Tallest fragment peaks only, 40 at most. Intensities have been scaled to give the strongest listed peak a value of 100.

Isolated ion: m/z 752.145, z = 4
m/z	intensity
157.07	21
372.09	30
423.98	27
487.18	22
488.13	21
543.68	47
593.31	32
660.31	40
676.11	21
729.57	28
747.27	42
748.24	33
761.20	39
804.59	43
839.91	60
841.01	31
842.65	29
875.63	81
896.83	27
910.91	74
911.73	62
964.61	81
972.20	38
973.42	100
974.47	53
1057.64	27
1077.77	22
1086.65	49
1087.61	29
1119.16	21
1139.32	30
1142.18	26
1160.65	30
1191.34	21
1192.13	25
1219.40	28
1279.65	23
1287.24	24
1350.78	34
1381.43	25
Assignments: 372.09 is a3, 487.18 is b8²⁺, 543.68 is b9²⁺, 593.31 is b10²⁺, 660.31 is b5, 676.11 is y12²⁺, 729.57 is b6-H2O, 747.27 is b6, 761.20 is y14²⁺, 804.59 is y15²⁺, 839.91 is y16²⁺, 875.63 is y17²⁺, 910.91 is y18²⁺, 964.61 is y8, 973.42 is b8, 974.47 is b8 isotope, 1077.77 is y9, 1086.65 is b9, 1087.61 is b9 isotope, 1192.13 is b23-H2O²⁺, 1279.65 is y11, 1350.78 is y12
Ranking: {"RNEFLSPELVAAASAVADSLPFDKQTTK": "good, 90%"}
Molecular formula: C133H213N35O44
Monoisotopic mass: 3004.5506 Da
Matched intensity: 65%
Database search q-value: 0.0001
Source protein: Small ribosomal subunit protein mS31 (Mrps31, Q61733)
Protein's organism: Mus musculus

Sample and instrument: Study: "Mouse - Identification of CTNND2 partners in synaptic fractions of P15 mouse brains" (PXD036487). Source species: Mus musculus. The study seeks binding partners of the synaptic protein CTNND2 (delta-catenin) in developing synapses. Synaptic membrane fractions from postnatal day 15 mouse brains were immunoprecipitated with an anti-CTNND2 antibody or control rabbit IgG, and the bound proteins were identified by LC-MS/MS. The sample: strain: Swiss; material: brain synaptic membrane fraction; time: postnatal day 15. Enzyme used for proteolysis: trypsin. Measured on Orbitrap Fusion (HCD). Expect fragment mass errors of up to 0.5 m/z.